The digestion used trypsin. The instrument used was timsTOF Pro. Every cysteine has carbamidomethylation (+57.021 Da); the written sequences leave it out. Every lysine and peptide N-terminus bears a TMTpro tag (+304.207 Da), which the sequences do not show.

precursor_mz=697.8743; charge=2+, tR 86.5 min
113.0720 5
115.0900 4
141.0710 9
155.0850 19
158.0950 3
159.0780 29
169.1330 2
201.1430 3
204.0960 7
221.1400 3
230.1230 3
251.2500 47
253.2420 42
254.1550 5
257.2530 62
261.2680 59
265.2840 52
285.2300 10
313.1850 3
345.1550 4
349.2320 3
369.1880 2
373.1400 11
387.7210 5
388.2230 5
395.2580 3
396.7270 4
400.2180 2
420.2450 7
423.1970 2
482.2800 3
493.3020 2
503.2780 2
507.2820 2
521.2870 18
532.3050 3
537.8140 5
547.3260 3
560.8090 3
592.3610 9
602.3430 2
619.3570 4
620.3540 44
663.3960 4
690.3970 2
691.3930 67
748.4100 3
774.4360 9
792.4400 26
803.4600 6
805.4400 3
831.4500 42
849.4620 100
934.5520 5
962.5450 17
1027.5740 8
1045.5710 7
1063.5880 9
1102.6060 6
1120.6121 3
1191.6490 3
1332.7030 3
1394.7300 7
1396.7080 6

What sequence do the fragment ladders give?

With m/z 697.8743 and charge 2+, the precursor has a neutral mass of 1393.734 Da.

b ions, from the N-terminus, starting at a proton (1.007):
b1 420.2450: +419.2377 = D with the terminal +304.21
b2 521.2870: +101.0420 = T
b3 620.3540: +99.0670 = V
b4 691.3930: +71.0390 = A
b5 792.4400: +101.0470 = T
b6 849.4620: +57.0220 = G
b7 962.5450: +113.0830 = L/I
b8 1063.5880: +101.0430 = T
b9 1120.6121: +57.0241 = G
b10 1191.6490: +71.0369 = A
The last b ion falls 185.08 short of MH+ minus water, which corresponds to a gap consistent with A + N, or G + Q

The steps fix DTVATGLTGA[gap 185.08], where a mass stands for residues that they leave open. Each L may be isoleucine.

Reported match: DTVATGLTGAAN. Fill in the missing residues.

Gap 185.08 -> AN (185.080)
The peptide's calculated mass is 1393.737 Da.

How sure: 0.99
Fragment annotation:
b6+: 849.4620
b4+: 691.3930
b3+: 620.3540
b6-H2O+: 831.4500
b5+: 792.4400
b2+: 521.2870
b7+: 962.5450
b8+: 1063.5880
a3+: 592.3610
b5-H2O+: 774.4360
y2+: 204.0960
prec+: 1394.7300
b8-H2O+: 1045.5710
b1+: 420.2450
b9-H2O+: 1102.6060
a7+: 934.5520
a4+: 663.3960
b10+: 1191.6490
b9+: 1120.6121
b2-H2O+: 503.2780
b3-H2O+: 602.3430